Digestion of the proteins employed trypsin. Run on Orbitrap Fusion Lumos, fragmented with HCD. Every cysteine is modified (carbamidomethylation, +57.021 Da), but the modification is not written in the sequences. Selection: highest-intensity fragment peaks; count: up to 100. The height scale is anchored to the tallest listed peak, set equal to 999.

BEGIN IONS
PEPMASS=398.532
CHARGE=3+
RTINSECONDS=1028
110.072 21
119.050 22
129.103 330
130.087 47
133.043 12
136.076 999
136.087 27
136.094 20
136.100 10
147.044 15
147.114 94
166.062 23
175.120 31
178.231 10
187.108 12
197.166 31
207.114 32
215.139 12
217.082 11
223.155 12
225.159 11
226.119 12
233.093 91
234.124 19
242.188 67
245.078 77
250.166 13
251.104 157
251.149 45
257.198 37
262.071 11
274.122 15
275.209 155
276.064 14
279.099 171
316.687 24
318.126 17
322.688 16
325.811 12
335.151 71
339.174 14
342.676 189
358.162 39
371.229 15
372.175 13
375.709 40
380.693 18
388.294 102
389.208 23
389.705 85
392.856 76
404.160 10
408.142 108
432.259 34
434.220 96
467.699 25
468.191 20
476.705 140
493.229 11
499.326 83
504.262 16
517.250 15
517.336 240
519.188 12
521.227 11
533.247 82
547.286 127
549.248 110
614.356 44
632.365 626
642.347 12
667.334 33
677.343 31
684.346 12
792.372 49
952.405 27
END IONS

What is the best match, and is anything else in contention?
1) KICDKDVCR 99%

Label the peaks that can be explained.
mz,ion
133.043,imm. C(cam)
175.120,y1
225.159,b2-NH3
242.188,b2
318.126,y2-NH3
335.151,y2
339.174,y5 2+
372.175,b6-NH3 2+
392.856,precursor-NH3 3+
434.220,y3
467.699,y7-H2O 2+
468.191,y7-NH3 2+
476.705,y7 2+
517.250,b4
533.247,y8 2+
549.248,y4
677.343,y5
792.372,y6
952.405,y7

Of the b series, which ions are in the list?
b2 and b4.

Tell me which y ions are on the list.
y1, y2, y3, y4, y5, y6, y7 and y8.

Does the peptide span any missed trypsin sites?
Yes: after K1 and K5 (2 in all).